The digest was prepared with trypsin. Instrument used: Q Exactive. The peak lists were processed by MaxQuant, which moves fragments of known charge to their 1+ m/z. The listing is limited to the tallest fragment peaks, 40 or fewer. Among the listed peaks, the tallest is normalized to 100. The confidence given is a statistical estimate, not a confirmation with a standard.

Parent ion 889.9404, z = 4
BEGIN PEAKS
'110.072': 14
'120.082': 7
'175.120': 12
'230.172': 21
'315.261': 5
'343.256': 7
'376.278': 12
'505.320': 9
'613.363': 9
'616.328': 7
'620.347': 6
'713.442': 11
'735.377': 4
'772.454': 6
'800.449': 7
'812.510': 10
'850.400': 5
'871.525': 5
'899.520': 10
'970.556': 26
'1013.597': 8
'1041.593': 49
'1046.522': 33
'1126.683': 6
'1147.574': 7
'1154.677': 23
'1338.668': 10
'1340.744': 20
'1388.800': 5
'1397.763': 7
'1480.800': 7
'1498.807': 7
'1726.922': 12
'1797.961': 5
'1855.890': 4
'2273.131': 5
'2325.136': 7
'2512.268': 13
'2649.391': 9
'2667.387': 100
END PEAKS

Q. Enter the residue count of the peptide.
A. Length: 29 residues.

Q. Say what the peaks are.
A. 376.278 = y1; 505.320 = y2; 620.347 = y3; 735.377 = y4; 850.400 = y5; 1046.522 = y7; 1147.574 = y8; 616.328 = b3; 800.449 = b5; 899.520 = b6; 970.556 = b7; 1041.593 = b8; 1154.677 = b9; 613.363 = b10^2; 1340.744 = b11; 1397.763 = b12; 1498.807 = b13; 1726.922 = b15; 1797.961 = b16; 2273.131 = b20; 1480.800 = b13-H2O; 772.454 = a5; 871.525 = a6; 1013.597 = a8; 1126.683 = a9; 110.072 = immonium H; 230.172 = tag ion

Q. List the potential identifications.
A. (tmt)-DRDAIVAALADGTIDALC(cam)SDHTPVDDDEK(tmt) (very strong)

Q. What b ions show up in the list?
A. b3, b5, b6, b7, b8, b9, b10, b11, b12, b13, b15, b16 and b20.